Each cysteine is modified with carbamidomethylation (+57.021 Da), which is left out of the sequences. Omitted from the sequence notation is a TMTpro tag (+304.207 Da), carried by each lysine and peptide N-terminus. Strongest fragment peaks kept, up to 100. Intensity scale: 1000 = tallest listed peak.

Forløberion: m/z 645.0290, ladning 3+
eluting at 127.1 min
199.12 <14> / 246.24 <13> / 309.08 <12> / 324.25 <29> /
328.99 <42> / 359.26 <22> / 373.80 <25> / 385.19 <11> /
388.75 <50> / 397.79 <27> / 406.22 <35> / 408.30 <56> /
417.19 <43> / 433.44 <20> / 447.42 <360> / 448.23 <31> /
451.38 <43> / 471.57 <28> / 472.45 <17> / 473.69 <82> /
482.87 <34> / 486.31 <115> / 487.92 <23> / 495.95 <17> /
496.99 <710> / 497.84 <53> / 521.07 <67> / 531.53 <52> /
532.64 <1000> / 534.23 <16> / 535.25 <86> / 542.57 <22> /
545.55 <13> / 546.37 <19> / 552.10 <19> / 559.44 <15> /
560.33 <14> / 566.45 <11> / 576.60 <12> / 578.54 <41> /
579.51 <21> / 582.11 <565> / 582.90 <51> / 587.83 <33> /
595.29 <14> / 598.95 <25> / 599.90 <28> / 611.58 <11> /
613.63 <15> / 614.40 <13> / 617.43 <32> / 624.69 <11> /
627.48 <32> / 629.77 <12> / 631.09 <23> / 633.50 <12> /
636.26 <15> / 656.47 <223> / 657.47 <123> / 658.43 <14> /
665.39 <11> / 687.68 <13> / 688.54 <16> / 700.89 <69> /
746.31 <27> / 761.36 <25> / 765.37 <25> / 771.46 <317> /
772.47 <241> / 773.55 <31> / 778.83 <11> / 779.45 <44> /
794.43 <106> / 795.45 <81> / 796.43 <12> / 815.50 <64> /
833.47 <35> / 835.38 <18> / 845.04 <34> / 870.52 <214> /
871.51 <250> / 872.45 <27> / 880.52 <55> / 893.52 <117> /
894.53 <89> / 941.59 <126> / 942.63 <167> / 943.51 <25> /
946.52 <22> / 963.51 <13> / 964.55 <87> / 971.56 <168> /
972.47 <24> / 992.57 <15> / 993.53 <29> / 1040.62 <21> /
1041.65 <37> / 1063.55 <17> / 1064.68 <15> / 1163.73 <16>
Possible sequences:
  CLSEVVAVDPSILAR, probability 0.90
Mods: only the fixed ones
Theoretical neutral mass: 1932.0675 Da
Precursor mass error: -1.2 ppm
Share of listed intensity explained: 56%
Bond coverage: 7 of 14
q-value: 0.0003
Organism: Homo sapiens
Measured neutral mass: 1932.065 Da
Peaks accounted for:
  359.26 y3
  656.47 y6
  771.46 y7
  870.52 y8
  941.59 y9
  1040.62 y10
  521.07 y10^2
  794.43 b4
  893.52 b5
  447.42 b5^2
  496.99 b6^2
  532.64 b7^2
  582.11 b8^2
  964.55 a6
  657.47 y6 13C

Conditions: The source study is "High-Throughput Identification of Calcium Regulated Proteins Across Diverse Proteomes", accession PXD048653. The sample was taken from Homo sapiens. Experimental condition: strain: HEK293T; material: cell lysate, soluble fraction after heating; treatment: thermal gradient 42-62 °C (PISA); fraction: 3. The protein sample was treated with trypsin for digestion. Fragment spectra were generated by CID and measured on Orbitrap Eclipse. Fragments were measured at unit resolution, so match them within 0.5 m/z.